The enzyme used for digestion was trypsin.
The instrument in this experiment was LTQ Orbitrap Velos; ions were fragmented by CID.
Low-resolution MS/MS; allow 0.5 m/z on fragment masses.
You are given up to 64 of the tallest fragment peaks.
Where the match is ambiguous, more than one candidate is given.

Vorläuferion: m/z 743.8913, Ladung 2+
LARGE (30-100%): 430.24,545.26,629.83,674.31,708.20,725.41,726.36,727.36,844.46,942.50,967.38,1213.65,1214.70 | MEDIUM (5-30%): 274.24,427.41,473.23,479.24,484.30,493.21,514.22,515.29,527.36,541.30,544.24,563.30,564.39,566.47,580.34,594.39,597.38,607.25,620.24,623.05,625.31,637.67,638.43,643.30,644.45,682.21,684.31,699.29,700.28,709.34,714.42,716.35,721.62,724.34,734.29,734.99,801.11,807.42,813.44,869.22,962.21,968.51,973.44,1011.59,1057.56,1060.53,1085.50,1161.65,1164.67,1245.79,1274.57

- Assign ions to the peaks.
  y3 = 274.24, b4 = 427.41, y4 = 430.24, b5 = 514.22, y5 = 545.26, b6-H2O = 625.31, b6 = 643.30, y6 = 674.31, a7 = 714.42, b7-H2O = 724.34, precursor-H2O++ = 734.99, b8 = 813.44, y8 = 844.46, b9 = 942.50, y9 = 973.44, b10 = 1057.56, y10 = 1060.53, y11 = 1161.65, b11 = 1213.65, b11 M+1 = 1214.70, y12 = 1274.57

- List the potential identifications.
  1. LVITSEVAEDRPGT (confidence 99%)